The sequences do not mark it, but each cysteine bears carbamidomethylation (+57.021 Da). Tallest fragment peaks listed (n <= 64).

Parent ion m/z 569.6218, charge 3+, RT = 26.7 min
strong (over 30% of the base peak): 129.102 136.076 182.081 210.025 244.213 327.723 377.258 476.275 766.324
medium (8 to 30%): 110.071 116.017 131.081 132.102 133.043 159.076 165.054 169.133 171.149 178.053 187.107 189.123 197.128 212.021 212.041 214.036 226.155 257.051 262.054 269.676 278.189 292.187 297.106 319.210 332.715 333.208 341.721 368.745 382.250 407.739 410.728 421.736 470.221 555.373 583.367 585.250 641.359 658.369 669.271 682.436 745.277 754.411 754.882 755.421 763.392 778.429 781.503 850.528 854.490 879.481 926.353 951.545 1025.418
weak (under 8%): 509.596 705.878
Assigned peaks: y1+ at 182.081; y2+ at 297.106; y5+ at 669.271; y6+ at 766.324; y7+ at 926.353; y8+ at 1025.418; b5+ at 583.367; b5++ at 292.187; b6+ at 682.436; b6++ at 341.721; b7+ at 781.503; b11++ at 641.359; b12++ at 705.878; b13++ at 763.392; b6-H2O++ at 332.715; b6-NH3++ at 333.208; b7-H2O++ at 382.250; b13-NH3++ at 754.882; a5+ at 555.373; PKDE internal at 470.221; PKDED internal at 585.250; immonium C(cam) at 133.043; immonium Y at 136.076
Assignment: QRKAVVVCPKDEDY
P(correct): 99%
Could also be: none
Mods: only the fixed ones; Calculated mass: 1705.8458 Da; Error: -1.3 ppm; Cleavages seen: 8 of 13; Source protein: Heterogeneous nuclear ribonucleoprotein U (HNRNPU, Q00839); Location: 600-613; Residues the ladder does not order: Q1-V5, K10-D11

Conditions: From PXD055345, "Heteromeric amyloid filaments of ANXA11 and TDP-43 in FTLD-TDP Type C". Organism(s): Homo sapiens. The sample: material: prefrontal cortex, sarkosyl-insoluble filament extract; clinical group: FTLD-TDP type C; extract: sarkosyl-insoluble, chymotrypsin digest; fraction: 1. Enzymatic digestion was performed using chymotrypsin. Instrument: Q Exactive Plus; fragmentation: HCD.